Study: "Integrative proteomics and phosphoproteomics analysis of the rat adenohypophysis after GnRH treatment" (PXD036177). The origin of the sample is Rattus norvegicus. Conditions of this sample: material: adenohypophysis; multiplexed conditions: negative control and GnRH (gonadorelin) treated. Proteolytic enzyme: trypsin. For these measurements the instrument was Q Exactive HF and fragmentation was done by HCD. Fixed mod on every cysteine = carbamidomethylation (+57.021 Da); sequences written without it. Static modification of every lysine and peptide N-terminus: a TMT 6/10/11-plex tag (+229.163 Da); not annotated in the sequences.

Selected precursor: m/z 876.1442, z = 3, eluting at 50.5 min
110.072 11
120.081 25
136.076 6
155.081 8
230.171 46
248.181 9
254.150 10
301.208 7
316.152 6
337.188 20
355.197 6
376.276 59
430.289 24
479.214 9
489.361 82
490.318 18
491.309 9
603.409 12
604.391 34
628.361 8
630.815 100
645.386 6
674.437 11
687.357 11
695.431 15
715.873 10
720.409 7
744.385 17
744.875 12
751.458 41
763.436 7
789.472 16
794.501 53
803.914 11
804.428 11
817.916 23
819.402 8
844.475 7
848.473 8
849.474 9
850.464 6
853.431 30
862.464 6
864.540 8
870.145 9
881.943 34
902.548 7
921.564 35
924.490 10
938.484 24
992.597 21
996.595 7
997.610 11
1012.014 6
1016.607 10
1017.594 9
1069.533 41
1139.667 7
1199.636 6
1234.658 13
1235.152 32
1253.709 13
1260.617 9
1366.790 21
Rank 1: ATSRPGCSVDLGGFAGLFDLK - 0.99
PTMs: only the fixed ones
Formula: C111[13C]8H190N28[15N]2O34S
Bond coverage: 13 of 20
From protein: Trifunctional purine biosynthetic protein adenosine-3 (Gart, A6JLG8)
Protein positions: 460-480
Observed mass: 2625.411 Da
Residues the ladder does not order: T2-R4, P5-D10
Fragment annotation:
120.081  immonium F
155.081  int. PG
230.171  tag ion
301.208  b1+
376.276  y1+
489.361  y2+
604.391  y3+
628.361  b4-NH3+
630.815  b10++
645.386  b4+
687.357  b11++
715.873  b12++
744.385  b13++
751.458  y4+
817.916  b14++
853.431  b15++
864.540  y5+
870.145  parent-H2O+++
881.943  b16++
921.564  y6+
938.484  b17++
992.597  y7+
1012.014  b18++
1069.533  b19++
1139.667  y8+
1253.709  y10+
1260.617  b10+
1366.790  y11+